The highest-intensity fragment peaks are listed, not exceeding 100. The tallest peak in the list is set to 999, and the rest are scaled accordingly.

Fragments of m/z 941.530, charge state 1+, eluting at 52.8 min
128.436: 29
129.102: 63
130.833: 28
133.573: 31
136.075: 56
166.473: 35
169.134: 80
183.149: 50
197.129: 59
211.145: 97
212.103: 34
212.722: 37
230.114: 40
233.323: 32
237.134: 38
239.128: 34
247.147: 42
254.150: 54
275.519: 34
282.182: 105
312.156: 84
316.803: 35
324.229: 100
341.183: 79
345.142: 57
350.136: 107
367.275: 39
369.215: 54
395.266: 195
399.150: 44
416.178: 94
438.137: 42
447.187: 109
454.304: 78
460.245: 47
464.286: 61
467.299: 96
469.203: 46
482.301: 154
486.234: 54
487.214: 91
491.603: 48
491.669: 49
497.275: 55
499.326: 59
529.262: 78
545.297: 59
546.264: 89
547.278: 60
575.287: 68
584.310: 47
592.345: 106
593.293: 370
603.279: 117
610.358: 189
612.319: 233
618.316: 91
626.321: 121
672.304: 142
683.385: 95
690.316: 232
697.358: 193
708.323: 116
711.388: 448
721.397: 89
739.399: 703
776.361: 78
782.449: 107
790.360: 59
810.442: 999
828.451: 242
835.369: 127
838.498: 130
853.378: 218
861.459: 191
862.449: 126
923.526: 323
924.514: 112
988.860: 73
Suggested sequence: LPLASQEAL (prob. 99%)
Molecular formula: C42H72N10O14; Calculated monoisotopic mass: 940.5229 Da; Explained intensity: 47%; Bonds covered: 8 of 8; Source protein: Dolichyl-diphosphooligosaccharide--protein glycosyltransferase subunit 2 (RPN2, P04844); Residues: 137-145; Taxon: Homo sapiens; Observed mass: 940.523 Da; Residues whose order the peaks leave open: none
What each peak is: 810.442 = b(8); 739.399 = b(7); 923.526 = p-H2O; 828.451 = y(8); 395.266 = b(4); 610.358 = b(6); 482.301 = b(5); 626.321 = int(PLASQE); 924.514 = p-NH3; 782.449 = a(8); 592.345 = b(6)-H2O; 282.182 = int(PLA); 324.229 = b(3); 211.145 = b(2); 416.178 = int(ASQE); 618.316 = y(6); 721.397 = b(7)-H2O; 454.304 = a(5); 529.262 = y(5)-H2O; 464.286 = b(5)-H2O; 547.278 = y(5); 345.142 = int(SQE); 497.275 = int(PLASQ); 369.215 = int(PLAS); 183.149 = a(2); 460.245 = y(4); 367.275 = a(4)

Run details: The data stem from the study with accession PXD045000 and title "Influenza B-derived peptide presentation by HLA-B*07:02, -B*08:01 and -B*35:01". The sample originates from Homo sapiens. Sample conditions: strain: C1R.B*07:02; material: B-lymphoblastoid cells; genotype: transfected with HLA-B*07:02; treatment: uninfected; extract: HLA class I peptides immunopurified with W6/32 antibody; fraction: pool 6. Note that the peptides were measured with no protease digestion. Acquisition instrument: Q Exactive.